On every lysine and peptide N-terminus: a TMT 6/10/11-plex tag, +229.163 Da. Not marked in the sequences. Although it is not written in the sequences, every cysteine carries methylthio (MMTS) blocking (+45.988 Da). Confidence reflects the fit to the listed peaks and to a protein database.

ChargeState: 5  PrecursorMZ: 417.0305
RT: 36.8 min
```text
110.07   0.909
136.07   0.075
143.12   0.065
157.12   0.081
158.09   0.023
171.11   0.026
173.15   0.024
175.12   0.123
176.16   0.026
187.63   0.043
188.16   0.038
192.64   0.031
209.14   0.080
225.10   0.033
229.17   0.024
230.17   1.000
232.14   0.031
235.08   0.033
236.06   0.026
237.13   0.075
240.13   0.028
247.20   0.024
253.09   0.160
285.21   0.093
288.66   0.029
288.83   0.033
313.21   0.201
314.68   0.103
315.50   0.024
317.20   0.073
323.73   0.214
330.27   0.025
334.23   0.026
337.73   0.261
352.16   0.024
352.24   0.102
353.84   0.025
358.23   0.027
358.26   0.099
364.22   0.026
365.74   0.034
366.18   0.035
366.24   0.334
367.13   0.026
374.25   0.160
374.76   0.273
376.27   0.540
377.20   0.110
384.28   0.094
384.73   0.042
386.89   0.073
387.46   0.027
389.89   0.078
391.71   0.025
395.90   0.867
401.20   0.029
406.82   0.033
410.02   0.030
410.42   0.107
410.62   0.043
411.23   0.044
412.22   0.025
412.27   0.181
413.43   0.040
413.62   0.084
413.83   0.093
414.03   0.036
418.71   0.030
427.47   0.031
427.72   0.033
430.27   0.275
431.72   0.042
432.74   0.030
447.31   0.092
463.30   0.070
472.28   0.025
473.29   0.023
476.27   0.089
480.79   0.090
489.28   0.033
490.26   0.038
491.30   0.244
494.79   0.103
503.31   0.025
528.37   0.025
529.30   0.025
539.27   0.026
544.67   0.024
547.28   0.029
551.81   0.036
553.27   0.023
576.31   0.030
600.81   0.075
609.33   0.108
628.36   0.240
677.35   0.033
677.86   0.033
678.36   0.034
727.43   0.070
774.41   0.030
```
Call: SKGQENDHVHDK
P(correct): 99%
Modified residues: only the fixed ones
Elemental formula: C80[13C]12H148N23[15N]3O28
Bonds covered: 11 of 11
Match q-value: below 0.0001
Order not fixed by the main ion series: none
Peaks accounted for: 376.27 y1; 491.30 y2; 628.36 y3; 314.68 y3 2+; 727.43 y4; 364.22 y4 2+; 432.74 y5 2+; 288.83 y5 3+; 490.26 y6 2+; 547.28 y7 2+; 317.20 b1; 337.73 b2 2+; 366.24 b3 2+; 430.27 b4 2+; 494.79 b5 2+; 551.81 b6 2+; 609.33 b7 2+; 677.86 b8 2+; 358.26 y1-H2O; 473.29 y2-H2O; 600.81 b7-NH3 2+; 413.43 precursor-H2O 5+; 413.62 precursor-NH3 5+; 352.16 int(DHV); 367.13 int(NDH); 110.07 H immonium; 230.17 cleaved tag; 413.83 precursor-NH3 5+ isotope; 414.03 precursor-NH3 5+ 2nd isotope; 678.36 b8 2+ isotope

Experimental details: Species listed for the study: Mus musculus and Rattus norvegicus. Digestion enzyme: trypsin. For these measurements the instrument was Q Exactive HF.